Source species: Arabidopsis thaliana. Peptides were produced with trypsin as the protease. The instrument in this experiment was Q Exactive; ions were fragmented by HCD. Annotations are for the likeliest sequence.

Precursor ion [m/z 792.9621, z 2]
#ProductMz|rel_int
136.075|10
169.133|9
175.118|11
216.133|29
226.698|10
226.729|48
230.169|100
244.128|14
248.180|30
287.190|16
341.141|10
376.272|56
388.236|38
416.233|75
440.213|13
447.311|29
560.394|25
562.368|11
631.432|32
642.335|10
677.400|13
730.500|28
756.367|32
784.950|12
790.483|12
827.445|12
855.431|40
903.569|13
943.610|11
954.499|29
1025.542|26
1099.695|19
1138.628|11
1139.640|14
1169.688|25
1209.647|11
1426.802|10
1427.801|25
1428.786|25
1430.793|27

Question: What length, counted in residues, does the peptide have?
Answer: Number of residues: 11.

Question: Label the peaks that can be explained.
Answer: 376.272 y1 +K[+229.1629]; 447.311 y2 +A; 560.394 y3 +L; 631.432 y4 +A; 730.500 y5 +V; 943.610 y7 +NV; 1169.688 y9 +PE; 287.190 b1 +[+229.1629]-G; 416.233 b2 +E; 642.335 b4 +PE; 756.367 b5 +N; 855.431 b6 +V; 954.499 b7 +V; 1025.542 b8 +A; 1138.628 b9 +L; 1209.647 b10 +A; 388.236 a2; 827.445 a6; 341.141 internal PEN; 440.213 internal PENV; 230.169 tag ion; 1139.640 b9 isotope

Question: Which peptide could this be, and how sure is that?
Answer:
#1 [+229.1629]-GEPENVVALAK[+229.1629] | 90%

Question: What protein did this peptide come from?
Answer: NAD-dependent malic enzyme 2, mitochondrial (NAD-ME2, Q8L7K9), residues 95 to 105; number of other genes with the same peptide: 3.